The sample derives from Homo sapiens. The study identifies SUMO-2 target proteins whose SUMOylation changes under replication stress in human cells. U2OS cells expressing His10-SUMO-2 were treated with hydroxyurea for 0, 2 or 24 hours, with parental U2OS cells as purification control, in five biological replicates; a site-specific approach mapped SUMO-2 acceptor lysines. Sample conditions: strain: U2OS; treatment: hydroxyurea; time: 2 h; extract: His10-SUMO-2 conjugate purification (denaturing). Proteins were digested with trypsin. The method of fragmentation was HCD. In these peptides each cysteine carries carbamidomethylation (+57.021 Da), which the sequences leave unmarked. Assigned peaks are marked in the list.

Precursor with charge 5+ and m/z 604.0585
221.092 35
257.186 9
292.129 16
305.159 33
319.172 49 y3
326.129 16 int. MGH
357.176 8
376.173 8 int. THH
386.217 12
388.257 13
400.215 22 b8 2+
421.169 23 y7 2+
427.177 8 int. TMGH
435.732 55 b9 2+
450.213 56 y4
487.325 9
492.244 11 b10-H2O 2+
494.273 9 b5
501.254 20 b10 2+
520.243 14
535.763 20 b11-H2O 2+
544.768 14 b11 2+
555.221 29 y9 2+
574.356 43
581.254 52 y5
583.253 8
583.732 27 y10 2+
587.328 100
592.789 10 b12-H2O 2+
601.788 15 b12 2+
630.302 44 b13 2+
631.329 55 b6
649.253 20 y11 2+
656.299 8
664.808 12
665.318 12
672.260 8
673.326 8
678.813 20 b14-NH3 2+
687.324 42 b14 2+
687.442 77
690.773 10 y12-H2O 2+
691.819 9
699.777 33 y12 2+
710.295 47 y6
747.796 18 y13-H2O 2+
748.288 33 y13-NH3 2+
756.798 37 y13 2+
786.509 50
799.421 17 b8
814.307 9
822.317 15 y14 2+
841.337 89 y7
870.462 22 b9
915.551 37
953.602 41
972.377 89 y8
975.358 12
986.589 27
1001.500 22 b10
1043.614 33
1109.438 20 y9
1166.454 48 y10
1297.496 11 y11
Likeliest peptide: AALTHHPAAMSNGNMNTMGHMMEMMGSR 0.99
Modifications: none
Precursor mass error: +1.3 ppm
Share of listed intensity explained: 64%
Protein's organism: Homo sapiens
Measured neutral mass: 3015.256 Da
Order taken from the database: A1-H5, P7-A8, G26-R28
Apparently also in the isolation window: YGAEVISVLQK/2 at m/z 603.84, with b2 221.09, b3 292.13, y3 388.26, y4 487.33, b5 520.24, y5 574.36, y6 687.44, y7 786.51, y8 915.55, y9 986.59, y10 1043.61